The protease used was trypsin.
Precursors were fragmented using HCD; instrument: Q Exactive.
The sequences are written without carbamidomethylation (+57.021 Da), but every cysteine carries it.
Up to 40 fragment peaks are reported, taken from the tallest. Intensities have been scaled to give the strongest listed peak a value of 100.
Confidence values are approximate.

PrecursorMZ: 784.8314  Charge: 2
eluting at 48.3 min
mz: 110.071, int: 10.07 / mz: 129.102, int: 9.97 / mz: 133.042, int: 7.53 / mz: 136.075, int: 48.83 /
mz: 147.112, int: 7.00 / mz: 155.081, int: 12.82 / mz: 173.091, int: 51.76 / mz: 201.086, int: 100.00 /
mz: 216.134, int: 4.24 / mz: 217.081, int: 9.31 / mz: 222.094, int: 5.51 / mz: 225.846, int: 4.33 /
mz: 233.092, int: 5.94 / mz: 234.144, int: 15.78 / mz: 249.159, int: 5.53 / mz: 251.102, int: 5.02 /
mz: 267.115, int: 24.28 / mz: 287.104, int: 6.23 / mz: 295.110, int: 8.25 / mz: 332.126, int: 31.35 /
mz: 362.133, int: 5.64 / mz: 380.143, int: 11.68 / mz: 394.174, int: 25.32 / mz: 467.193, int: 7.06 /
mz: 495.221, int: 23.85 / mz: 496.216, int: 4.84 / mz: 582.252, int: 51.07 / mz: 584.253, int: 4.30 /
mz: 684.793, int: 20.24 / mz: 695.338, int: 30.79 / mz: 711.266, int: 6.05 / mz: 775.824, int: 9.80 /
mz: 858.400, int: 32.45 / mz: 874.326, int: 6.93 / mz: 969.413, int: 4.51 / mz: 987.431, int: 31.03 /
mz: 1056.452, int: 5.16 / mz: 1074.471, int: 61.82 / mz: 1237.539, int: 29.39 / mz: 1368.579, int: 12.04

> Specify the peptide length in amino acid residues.
13 residues long.

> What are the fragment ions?
147.11 y1, 234.14 y2, 394.17 y3, 495.22 y4, 582.25 y5, 695.34 y6, 858.40 y7, 1074.47 y9, 1237.54 y10, 1368.58 y11, 684.79 y11++, 201.09 b2, 332.13 b3, 711.27 b6, 874.33 b7, 129.10 y1-H2O, 216.13 y2-H2O, 173.09 a2, 775.82 parent-H2O++, 217.08 SE internal, 233.09 YS-H2O internal, 251.10 YS internal, 267.12 MY-CO internal, 295.11 MY internal, 362.13 YSE-H2O internal, 380.14 YSE internal, 133.04 imm. C(cam), 136.08 imm. Y

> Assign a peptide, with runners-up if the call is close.
#1 AEMYSEYLSTCSK 99%

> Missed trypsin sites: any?
None present.